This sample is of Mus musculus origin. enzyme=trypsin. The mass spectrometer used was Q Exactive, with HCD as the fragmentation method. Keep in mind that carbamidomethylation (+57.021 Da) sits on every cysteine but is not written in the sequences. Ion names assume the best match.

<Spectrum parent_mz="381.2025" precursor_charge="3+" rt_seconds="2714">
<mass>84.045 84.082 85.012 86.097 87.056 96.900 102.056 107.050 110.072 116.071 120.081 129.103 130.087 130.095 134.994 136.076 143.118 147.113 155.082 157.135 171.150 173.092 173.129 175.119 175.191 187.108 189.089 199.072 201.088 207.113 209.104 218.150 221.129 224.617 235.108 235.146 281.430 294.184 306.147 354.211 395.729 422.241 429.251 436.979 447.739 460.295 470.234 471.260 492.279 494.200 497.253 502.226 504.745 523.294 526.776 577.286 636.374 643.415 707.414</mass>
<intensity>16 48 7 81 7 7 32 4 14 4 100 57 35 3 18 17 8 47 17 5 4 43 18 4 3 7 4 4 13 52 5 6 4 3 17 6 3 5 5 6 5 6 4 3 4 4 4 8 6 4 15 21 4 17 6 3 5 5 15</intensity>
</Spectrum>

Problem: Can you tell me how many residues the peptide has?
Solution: The peptide has 10 residues.

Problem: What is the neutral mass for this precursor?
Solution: With 1.00728 as the proton mass, (m/z − 1.00728) × 3 = 1140.586 Da.

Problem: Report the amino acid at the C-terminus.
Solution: K, lysine.

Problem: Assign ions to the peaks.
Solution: 147.113 y1, 422.241 y3, 523.294 y4, 636.374 y5, 707.414 y6, 354.211 y6++, 471.260 y8++, 201.088 b2, 129.103 y1-H2O, 130.087 y1-NH3, 643.415 y6-CH4SO, 526.776 y9-H2O++, 173.092 a2, 207.113 int(SF-CO), 235.108 int(SF), 306.147 int(SFA), 84.045 imm E-H2O, 84.082 imm K-NH3, 86.097 imm L/I, 102.056 imm E, 120.081 imm F

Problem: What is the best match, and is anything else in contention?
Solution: {"AESFALTM[+15.9949]KK": 0.99}

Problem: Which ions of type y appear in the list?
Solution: y1, y3, y4, y5, y6 and y8.

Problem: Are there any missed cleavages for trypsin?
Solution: 1, C-terminal to K9.

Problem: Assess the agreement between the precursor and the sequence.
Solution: With a calculated m/z of 381.2022, the error comes to +0.7 ppm.